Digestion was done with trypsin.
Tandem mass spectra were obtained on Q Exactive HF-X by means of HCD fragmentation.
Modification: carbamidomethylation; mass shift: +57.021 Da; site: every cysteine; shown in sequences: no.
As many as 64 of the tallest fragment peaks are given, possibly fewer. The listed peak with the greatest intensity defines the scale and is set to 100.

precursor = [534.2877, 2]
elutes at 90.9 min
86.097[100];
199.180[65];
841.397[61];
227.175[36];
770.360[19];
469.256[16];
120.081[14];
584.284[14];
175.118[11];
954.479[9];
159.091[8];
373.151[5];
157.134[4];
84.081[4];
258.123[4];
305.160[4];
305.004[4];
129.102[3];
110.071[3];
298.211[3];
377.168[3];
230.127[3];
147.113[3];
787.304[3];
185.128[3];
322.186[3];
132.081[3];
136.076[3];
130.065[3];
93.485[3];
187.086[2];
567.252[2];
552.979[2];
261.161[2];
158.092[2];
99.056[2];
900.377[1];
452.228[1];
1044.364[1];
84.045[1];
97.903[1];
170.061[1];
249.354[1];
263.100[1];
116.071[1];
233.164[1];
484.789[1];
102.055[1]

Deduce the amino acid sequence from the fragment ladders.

The neutral mass of the precursor (m/z 534.2877, 2+) is 1066.561 Da.

y series, read from the C-terminus, starting from water plus a proton (19.018):
y1 175.118: +156.100 = R
y2 322.186: +147.068 = F
y3 469.256: +147.070 = F
y4 584.284: +115.028 = D
y5 770.360: +186.076 = W
y6 841.397: +71.037 = A
y7 954.479: +113.082 = L/I
Final y -> MH+: 113.09 = L/I

b series, read from the N-terminus, starting from a proton (1.007):
b2 227.175: +226.168 = tentatively L/I + L/I
b3 298.211: +71.036 = A

With a calculated mass of 1066.560 Da, LLAWDFFR is the matched peptide. Caveat: nothing in these steps tells L from I.

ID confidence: 0.99
Explained peaks:
* 175.118 = y1 +R
* 322.186 = y2 +F
* 469.256 = y3 +F
* 584.284 = y4 +D
* 770.360 = y5 +W
* 841.397 = y6 +A
* 954.479 = y7 +L
* 227.175 = b2 +LL
* 298.211 = b3 +A
* 158.092 = y1-NH3
* 305.160 = y2-NH3
* 452.228 = y3-NH3
* 567.252 = y4-NH3
* 377.168 = y5-NH3++
* 199.180 = a2
* 157.134 = int LA-CO
* 185.128 = int LA
* 230.127 = int AW-CO
* 258.123 = int AW
* 263.100 = int DF
* 373.151 = int AWD
* 86.097 = immonium L/I
* 120.081 = immonium F
* 159.091 = immonium W